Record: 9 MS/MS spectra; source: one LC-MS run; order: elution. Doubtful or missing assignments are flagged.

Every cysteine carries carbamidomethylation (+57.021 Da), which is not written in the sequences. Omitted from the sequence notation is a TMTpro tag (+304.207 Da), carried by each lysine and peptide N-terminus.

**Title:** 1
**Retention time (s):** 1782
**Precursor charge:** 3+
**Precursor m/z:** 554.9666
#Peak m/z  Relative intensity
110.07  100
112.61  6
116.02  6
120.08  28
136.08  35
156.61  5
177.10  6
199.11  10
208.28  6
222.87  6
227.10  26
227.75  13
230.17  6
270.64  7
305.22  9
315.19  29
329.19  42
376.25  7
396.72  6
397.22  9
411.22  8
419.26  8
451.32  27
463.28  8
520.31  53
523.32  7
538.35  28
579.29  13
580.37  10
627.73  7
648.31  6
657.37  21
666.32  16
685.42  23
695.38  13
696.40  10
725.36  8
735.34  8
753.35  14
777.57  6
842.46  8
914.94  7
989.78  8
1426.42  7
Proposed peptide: ASGHYFDEK as its M+1 isotope
Confidence: confident
Annotated peaks: 110.07 immonium H, 120.08 immonium F, 136.08 immonium Y, 305.22 intact tag, 329.19 b4++, 376.25 b1, 451.32 y1, 463.28 b2, 520.31 b3, 580.37 y2, 657.37 b4, 695.38 y3, 842.46 y4

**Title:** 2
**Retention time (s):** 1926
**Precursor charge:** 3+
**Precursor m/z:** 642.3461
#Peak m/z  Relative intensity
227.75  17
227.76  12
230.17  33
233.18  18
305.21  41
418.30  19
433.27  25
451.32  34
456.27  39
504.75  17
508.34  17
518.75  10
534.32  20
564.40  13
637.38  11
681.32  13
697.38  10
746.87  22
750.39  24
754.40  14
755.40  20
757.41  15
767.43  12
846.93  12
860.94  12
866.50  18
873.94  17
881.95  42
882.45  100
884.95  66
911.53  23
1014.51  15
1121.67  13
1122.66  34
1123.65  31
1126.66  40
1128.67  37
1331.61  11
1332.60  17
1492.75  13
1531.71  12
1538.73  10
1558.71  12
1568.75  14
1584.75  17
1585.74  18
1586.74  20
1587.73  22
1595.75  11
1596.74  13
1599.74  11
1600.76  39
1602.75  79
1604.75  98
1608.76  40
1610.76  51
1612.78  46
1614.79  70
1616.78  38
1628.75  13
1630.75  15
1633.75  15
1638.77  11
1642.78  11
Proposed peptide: not identified

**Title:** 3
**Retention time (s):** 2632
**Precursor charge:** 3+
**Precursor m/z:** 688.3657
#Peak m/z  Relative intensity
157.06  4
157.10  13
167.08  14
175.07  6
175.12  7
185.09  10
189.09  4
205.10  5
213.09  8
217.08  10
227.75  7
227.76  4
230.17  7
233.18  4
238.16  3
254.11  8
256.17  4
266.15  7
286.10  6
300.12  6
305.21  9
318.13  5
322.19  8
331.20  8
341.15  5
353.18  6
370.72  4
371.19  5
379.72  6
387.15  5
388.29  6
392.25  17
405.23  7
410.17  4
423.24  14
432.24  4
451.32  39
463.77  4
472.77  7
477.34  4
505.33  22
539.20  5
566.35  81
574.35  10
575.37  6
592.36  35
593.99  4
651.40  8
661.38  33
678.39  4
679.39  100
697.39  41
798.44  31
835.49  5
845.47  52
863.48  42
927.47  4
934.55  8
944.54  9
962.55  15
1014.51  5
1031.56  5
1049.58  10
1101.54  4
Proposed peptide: SISSPSVSSETMDK
Confidence: confident
Annotated peaks: 157.06 int(SS-H2O), 157.10 int(SP-CO), 167.08 int(SP-H2O), 175.07 int(SS), 185.09 int(SP), 189.09 int(SE-CO), 217.08 int(SE), 300.12 int(SET-H2O), 305.21 intact tag, 318.13 int(SET), 371.19 int(SPSV), 392.25 b1, 451.32 y1, 477.34 a2, 505.33 b2, 566.35 y2, 574.35 b3-H2O, 592.36 b3, 651.40 a4, 661.38 b4-H2O, 679.39 b4, 697.39 y3, 798.44 y4, 835.49 a6, 845.47 b6-H2O, 863.48 b6, 927.47 y5, 934.55 a7, 944.54 b7-H2O, 962.55 b7, 1014.51 y6, 1049.58 b8, 1101.54 y7

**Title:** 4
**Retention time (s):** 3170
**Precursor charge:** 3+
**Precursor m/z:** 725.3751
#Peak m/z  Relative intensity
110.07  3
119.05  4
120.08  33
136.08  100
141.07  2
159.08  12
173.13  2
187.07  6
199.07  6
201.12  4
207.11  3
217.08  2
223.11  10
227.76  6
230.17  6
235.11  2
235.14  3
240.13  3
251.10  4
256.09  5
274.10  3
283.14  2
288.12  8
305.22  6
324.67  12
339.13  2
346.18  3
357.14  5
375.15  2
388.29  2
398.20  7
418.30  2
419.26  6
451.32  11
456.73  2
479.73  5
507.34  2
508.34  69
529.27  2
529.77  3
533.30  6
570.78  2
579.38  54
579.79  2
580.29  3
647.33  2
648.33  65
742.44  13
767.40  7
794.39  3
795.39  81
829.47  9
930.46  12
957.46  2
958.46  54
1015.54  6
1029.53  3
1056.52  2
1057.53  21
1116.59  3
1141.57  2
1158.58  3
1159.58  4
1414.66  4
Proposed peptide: NNDFYVTGESYAGK as its M+1 isotope
Confidence: confident
Annotated peaks: 120.08 immonium F, 136.08 immonium Y, 141.07 int(TG-H2O), 159.08 int(TG), 173.13 int(VT-CO), 187.07 int(GE), 199.07 int(ES-H2O), 201.12 int(VT), 207.11 int(YA-CO), 217.08 int(ES), 223.11 int(SY-CO), 235.11 int(YA), 251.10 int(SY), 256.09 int(GES-H2O), 274.10 int(GES), 288.12 int(TGE), 305.22 intact tag, 375.15 int(TGES), 419.26 b1, 451.32 y1, 508.34 y2, 533.30 b2, 579.38 y3, 648.33 b3, 742.44 y4, 767.40 a4, 795.39 b4, 829.47 y5, 930.46 a5, 958.46 b5, 1015.54 y7, 1029.53 a6, 1057.53 b6, 1116.59 y8, 1158.58 b7, 1159.58 b7 M+1

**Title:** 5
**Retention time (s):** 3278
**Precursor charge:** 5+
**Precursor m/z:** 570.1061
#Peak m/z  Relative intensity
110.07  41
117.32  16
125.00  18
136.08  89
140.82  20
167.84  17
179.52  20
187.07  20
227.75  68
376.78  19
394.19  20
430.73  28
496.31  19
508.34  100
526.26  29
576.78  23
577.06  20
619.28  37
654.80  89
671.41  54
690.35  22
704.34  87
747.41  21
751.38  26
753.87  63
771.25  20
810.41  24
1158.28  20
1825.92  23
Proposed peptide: DGHHHYEGAVVILDAGAQYGK as its M+1 isotope
Confidence: confident
Annotated peaks: 110.07 immonium H, 136.08 immonium Y, 187.07 int(EG), 394.19 b7+++, 508.34 y2, 526.26 b6++, 619.28 b8++, 654.80 b9++, 671.41 y3, 704.34 b10++, 751.38 b4, 753.87 b11++, 810.41 b12++

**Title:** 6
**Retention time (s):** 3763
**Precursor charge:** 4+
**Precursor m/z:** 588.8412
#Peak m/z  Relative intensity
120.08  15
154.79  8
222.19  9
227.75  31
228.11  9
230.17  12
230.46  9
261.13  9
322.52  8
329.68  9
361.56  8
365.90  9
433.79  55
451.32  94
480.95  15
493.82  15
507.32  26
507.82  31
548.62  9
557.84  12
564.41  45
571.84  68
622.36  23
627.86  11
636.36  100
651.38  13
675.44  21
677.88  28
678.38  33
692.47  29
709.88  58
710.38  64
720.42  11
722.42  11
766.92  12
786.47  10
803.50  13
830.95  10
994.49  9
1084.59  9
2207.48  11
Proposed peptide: EKFEEM[+15.9949]IQQIK as its M+1 isotope
Confidence: fairly confident
Annotated peaks: 120.08 immonium F, 261.13 int(M[+15.9949]I), 433.79 b2++, 451.32 y1, 507.32 b3++, 507.82 b3++ M+1, 564.41 y2, 571.84 b4++, 636.36 b5++, 675.44 y3-NH3, 692.47 y3, 709.88 b6++, 710.38 b6++ M+1, 803.50 y4-NH3

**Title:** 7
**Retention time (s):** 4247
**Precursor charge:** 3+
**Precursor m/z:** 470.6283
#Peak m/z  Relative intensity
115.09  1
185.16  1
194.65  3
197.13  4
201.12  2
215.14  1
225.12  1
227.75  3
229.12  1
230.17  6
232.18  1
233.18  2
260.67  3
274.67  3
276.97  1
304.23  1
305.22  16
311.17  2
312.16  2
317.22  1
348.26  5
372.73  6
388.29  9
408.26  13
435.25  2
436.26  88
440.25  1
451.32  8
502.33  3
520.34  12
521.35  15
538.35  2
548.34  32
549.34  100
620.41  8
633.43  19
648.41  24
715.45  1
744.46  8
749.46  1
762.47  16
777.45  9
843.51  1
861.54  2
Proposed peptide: MLVELS[-18.0106]K
Confidence: fairly confident
Annotated peaks: 201.12 int(VE-CO), 229.12 int(VE), 260.67 y2++, 305.22 intact tag, 312.16 int(ELS[-18.0106]), 317.22 y3++, 372.73 y4-H2O++, 408.26 a1, 436.26 b1, 451.32 y1, 502.33 y2-H2O, 520.34 y2, 521.35 a2, 549.34 b2, 620.41 a3, 633.43 y3, 648.41 b3, 744.46 y4-H2O, 749.46 a4, 762.47 y4, 777.45 b4, 861.54 y5

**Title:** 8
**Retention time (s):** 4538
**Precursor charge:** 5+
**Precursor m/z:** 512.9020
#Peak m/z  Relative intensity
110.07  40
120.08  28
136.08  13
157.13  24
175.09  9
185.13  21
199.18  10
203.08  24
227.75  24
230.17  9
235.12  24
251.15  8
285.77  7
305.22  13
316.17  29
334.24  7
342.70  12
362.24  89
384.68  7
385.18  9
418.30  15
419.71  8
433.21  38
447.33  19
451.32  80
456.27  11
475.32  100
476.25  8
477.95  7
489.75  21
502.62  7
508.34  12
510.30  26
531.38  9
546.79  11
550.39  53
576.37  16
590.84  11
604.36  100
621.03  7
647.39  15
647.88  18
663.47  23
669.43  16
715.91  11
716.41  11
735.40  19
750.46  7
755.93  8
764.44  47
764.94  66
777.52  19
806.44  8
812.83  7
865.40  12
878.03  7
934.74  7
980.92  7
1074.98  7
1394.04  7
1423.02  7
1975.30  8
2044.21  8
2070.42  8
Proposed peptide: GLEMALLPHLHEHNLVK as its M+1 isotope
Confidence: confident
Annotated peaks: 110.07 immonium H, 157.13 int(AL-CO), 175.09 int(MA-CO), 185.13 int(AL), 203.08 int(MA), 235.12 int(PH), 251.15 int(HL), 305.22 intact tag, 316.17 int(MAL), 334.24 a1, 362.24 b1, 447.33 a2, 451.32 y1, 475.32 b2, 550.39 y2, 576.37 a3, 590.84 y7++, 604.36 b3, 647.39 y8++, 647.88 y8++ M+1, 663.47 y3, 715.91 y9++, 716.41 y9++ M+1, 735.40 b4, 755.93 y10-NH3++, 764.44 y10++, 764.94 y10++ M+1, 777.52 y4, 806.44 b5

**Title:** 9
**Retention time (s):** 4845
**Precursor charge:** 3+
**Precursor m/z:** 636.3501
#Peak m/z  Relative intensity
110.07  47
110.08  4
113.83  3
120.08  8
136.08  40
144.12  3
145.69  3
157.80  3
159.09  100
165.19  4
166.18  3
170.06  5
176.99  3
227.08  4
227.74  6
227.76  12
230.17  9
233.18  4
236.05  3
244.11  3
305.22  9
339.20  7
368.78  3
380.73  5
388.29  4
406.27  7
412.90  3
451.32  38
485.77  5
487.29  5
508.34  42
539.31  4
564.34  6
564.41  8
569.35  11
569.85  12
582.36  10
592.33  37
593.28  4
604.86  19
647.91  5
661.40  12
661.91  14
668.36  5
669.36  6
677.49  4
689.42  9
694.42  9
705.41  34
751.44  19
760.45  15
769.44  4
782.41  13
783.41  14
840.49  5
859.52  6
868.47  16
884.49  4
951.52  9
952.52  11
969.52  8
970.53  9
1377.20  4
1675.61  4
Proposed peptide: TGELYTWGWGK as its M+1 isotope
Confidence: confident
Annotated peaks: 136.08 immonium Y, 159.09 immonium W, 244.11 int(WG), 305.22 intact tag, 339.20 y3-NH3++, 406.27 b1, 451.32 y1, 508.34 y2, 564.34 a3, 592.33 b3, 694.42 y3, 705.41 b4, 751.44 y4, 868.47 b5, 951.52 b6-H2O, 952.52 b6-H2O M+1, 969.52 b6

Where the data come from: The sample was obtained from Homo sapiens. The digestion used trypsin. Precursors were fragmented using HCD.